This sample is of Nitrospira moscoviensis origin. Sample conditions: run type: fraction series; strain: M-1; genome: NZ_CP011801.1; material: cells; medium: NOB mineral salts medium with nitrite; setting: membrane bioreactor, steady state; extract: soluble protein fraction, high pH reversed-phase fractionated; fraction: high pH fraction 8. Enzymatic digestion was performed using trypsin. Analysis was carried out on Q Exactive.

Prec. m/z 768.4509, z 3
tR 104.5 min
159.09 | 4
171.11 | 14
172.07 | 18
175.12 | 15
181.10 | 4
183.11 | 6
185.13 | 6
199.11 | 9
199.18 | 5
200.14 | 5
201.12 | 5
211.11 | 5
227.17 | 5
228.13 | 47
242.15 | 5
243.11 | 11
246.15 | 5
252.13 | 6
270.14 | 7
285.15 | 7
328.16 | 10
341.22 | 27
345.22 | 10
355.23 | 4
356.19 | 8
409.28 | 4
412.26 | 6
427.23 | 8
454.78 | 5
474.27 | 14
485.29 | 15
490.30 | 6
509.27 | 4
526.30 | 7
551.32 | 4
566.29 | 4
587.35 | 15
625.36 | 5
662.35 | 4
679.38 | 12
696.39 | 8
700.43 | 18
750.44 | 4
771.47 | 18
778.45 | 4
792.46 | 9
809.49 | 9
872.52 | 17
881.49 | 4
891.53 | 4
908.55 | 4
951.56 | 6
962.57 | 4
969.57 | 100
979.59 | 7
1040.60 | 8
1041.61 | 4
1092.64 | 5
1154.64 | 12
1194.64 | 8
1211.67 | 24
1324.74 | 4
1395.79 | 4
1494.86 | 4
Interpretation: LNLLNGAIVAIGNAPTALLEVAR
Estimated probability: 99%
Modifications: none | Calculated monoisotopic mass: 2302.3373 Da | Precursor mass error: -2.8 ppm | Explained intensity: 86% | Cleavages seen: 19 of 22 | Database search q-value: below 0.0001 | Protein's organism: Nitrospira moscoviensis | Residues whose order the peaks leave open: L1-N2, L4-G6
Fragment matches: 175.12 = y1, 246.15 = y2, 345.22 = y3, 474.27 = y4, 587.35 = y5, 700.43 = y6, 771.47 = y7, 872.52 = y8, 969.57 = y9, 485.29 = y9++, 1040.60 = y10, 1154.64 = y11, 1211.67 = y12, 1324.74 = y13, 1395.79 = y14, 1494.86 = y15, 228.13 = b2, 341.22 = b3, 625.36 = b6, 696.39 = b7, 809.49 = b8, 908.55 = b9, 979.59 = b10, 951.56 = y9-H2O, 1194.64 = y12-NH3, 211.11 = b2-NH3, 551.32 = b5-NH3, 679.38 = b7-NH3, 792.46 = b8-NH3, 891.53 = b9-NH3, 962.57 = b10-NH3, 200.14 = a2, 171.11 = int VA, 172.07 = int NG, 181.10 = int PT-H2O, 185.13 = int AI, 199.11 = int PT, 199.18 = int LL-CO, 227.17 = int LL, 242.15 = int GAI, 243.11 = int NGA, 252.13 = int APT-H2O, 270.14 = int APT, 285.15 = int LNG, 355.23 = int AIVA, 356.19 = int LNGA